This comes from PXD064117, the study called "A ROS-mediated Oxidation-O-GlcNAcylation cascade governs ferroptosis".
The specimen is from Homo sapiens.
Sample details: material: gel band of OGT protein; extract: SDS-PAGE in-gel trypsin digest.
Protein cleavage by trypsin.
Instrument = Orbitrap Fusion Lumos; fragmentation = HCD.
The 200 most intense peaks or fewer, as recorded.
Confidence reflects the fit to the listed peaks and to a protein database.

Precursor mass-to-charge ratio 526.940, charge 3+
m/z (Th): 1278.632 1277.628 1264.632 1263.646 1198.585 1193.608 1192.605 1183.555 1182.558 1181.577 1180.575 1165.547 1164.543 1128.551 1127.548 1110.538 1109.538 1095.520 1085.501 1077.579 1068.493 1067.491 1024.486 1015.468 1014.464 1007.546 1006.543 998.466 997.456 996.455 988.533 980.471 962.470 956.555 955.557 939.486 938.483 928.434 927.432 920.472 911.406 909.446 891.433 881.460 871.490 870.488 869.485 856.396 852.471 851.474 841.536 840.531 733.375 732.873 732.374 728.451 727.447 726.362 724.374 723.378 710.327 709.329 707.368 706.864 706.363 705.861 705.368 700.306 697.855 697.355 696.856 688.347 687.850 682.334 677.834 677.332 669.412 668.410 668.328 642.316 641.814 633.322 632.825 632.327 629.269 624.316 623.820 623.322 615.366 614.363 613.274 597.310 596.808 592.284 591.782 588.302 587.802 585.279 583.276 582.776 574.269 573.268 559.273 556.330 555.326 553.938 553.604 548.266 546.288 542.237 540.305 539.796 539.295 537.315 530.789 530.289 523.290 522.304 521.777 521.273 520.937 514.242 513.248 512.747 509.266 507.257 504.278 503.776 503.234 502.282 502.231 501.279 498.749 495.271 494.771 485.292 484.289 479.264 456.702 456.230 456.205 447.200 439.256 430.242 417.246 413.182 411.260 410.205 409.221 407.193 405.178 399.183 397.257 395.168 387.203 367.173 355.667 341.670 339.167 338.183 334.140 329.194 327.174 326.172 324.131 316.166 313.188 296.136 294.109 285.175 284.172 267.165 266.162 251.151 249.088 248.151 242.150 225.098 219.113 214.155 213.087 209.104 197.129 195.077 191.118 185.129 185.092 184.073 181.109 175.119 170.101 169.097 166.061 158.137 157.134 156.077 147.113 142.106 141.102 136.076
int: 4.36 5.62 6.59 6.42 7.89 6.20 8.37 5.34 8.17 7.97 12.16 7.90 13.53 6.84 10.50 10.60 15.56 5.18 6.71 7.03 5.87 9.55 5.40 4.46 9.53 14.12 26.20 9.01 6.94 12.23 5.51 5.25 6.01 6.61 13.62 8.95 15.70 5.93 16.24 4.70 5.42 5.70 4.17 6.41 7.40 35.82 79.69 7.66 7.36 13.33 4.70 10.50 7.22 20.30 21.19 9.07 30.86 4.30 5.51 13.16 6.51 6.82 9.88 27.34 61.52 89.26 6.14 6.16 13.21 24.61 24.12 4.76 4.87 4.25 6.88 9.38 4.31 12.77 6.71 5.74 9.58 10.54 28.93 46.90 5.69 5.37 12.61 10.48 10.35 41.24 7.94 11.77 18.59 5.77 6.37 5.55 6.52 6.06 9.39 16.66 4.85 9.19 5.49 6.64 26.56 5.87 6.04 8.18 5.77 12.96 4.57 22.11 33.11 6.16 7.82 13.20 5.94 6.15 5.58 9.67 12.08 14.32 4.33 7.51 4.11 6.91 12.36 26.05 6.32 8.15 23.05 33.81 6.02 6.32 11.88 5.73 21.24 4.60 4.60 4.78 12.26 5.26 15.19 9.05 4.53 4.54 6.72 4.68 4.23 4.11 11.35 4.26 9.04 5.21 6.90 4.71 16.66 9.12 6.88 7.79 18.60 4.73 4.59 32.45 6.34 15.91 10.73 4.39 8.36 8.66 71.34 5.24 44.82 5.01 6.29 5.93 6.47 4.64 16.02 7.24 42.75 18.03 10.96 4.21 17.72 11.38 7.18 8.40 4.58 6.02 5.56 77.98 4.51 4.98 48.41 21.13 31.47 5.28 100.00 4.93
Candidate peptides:
- PAFADAHSNLASIHK (almost certain, 99%)
Mods: none; Formula: C70H107N21O21; Calculated monoisotopic mass: 1577.7950 Da; Share of listed intensity explained: 66%; Bonds covered: 13 of 14; Protein's organism: Homo sapiens; Measured neutral mass: 1577.798 Da; Cleavage: one end was not made by the enzyme; Residues whose order the peaks leave open: P1-A2
Assignments: 147.113 -> y1, 284.172 -> y2, 397.257 -> y3, 484.289 -> y4, 555.326 -> y5, 668.410 -> y6, 869.485 -> y8, 1006.543 -> y9, 503.776 -> y9++, 1077.579 -> y10, 539.295 -> y10++, 1192.605 -> y11, 596.808 -> y11++, 1263.646 -> y12, 632.327 -> y12++, 705.861 -> y13++, 169.097 -> b2, 316.166 -> b3, 387.203 -> b4, 502.231 -> b5, 573.268 -> b6, 355.667 -> b7++, 399.183 -> b8++, 911.406 -> b9, 456.205 -> b9++, 1024.486 -> b10, 512.747 -> b10++, 1095.520 -> b11, 548.266 -> b11++, 1182.558 -> b12, 591.782 -> b12++, 266.162 -> y2-H2O, 537.315 -> y5-H2O, 851.474 -> y8-H2O, 988.533 -> y9-H2O, 494.771 -> y9-H2O++, 530.289 -> y10-H2O++, 587.802 -> y11-H2O++, 623.322 -> y12-H2O++, 623.820 -> y12-NH3++, 696.856 -> y13-H2O++, 732.374 -> y14-H2O++, 447.200 -> b9-H2O++, 1164.543 -> b12-H2O, 582.776 -> b12-H2O++, 1277.628 -> b13-H2O, 141.102 -> a2, 520.937 -> parent-H2O+++, 157.134 -> internal LA-CO, 181.109 -> internal AH-CO, 185.129 -> internal LA, 191.118 -> internal AF-CO, 209.104 -> internal AH, 219.113 -> internal AF, 225.098 -> internal HS, 251.151 -> internal IH, 296.136 -> internal AHS, 324.131 -> internal DAH, 334.140 -> internal FAD, 338.183 -> internal SIH, 395.168 -> internal ADAH, 405.178 -> internal AFAD, 409.221 -> internal ASIH, 142.106 -> a2 13C, 158.137 -> internal LA-CO 13C, 170.101 -> b2 13C, 267.165 -> y2-H2O 13C, 285.175 -> y2 13C, 456.702 -> b9++ 13C, 485.292 -> y4 13C, 495.271 -> y9-H2O++ 13C, 503.234 -> b5 13C, 504.278 -> y9++ 13C, 513.248 -> b10++ 13C, 521.273 -> parent-H2O+++ 13C, 530.789 -> y10-H2O++ 13C, 539.796 -> y10++ 13C, 556.330 -> y5 13C, 574.269 -> b6 13C, 583.276 -> b12-H2O++ 13C, 588.302 -> y11-H2O++ 13C, 592.284 -> b12++ 13C, 597.310 -> y11++ 13C, 624.316 -> y12-NH3++ 13C, 632.825 -> y12++ 13C, 633.322 -> y12++ 13C2, 669.412 -> y6 13C, 697.355 -> y13-H2O++ 13C, 697.855 -> y13-H2O++ 13C2, 706.363 -> y13++ 13C, 706.864 -> y13++ 13C2, 707.368 -> y13++ 13C3, 732.873 -> y14-H2O++ 13C, 733.375 -> y14-H2O++ 13C2, 852.471 -> y8-H2O 13C, 870.488 -> y8 13C, 871.490 -> y8 13C2, 1007.546 -> y9 13C, 1165.547 -> b12-H2O 13C, 1183.555 -> b12 13C, 1193.608 -> y11 13C, 1278.632 -> b13-H2O 13C